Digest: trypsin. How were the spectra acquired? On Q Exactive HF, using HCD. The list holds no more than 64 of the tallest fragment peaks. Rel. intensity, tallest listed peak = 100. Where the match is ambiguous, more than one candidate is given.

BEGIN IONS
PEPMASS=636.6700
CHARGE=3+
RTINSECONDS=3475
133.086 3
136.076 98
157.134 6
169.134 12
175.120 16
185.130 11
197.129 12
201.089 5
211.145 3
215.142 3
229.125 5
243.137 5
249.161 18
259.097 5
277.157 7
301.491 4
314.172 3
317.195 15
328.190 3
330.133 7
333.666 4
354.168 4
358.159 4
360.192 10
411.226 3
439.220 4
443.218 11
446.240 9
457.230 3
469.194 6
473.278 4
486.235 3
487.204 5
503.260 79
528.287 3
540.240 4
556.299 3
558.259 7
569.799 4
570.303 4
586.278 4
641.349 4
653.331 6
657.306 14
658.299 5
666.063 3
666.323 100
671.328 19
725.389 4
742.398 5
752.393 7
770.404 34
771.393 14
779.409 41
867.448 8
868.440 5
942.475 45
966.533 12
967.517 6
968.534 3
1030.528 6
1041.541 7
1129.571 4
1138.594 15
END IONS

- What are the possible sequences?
  1. LAEELDVPVYLYGEAAR - 99%

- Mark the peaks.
  666.32  y6
136.08  immonium Y
503.26  y5
942.48  y8
779.41  y7
770.40  b7
671.33  b6
249.16  internal YL-CO
175.12  y1
1138.59  y10
317.20  y3
169.13  internal VP-CO
197.13  internal VP
185.13  b2
443.22  b4
360.19  internal PVY
446.24  y4
867.45  b8
277.16  internal YL
1041.54  y9
752.39  b7-H2O
330.13  internal AEE
157.13  a2
487.20  internal EELD
201.09  internal AE
742.40  a7
243.14  internal EL
473.28  internal PVYL
333.67  y6++
570.30  y10++ iso1
1129.57  b10
569.80  y10++
556.30  b5
457.23  internal ELDV
314.17  b3
215.14  internal EL-CO
328.19  internal LDV
411.23  internal DVPV
486.24  y5-NH3

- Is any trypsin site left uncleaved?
  None were missed.

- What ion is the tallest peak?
  m/z 666.323 represents y6, namely the last 6 residues (YGEAAR), charge 1+.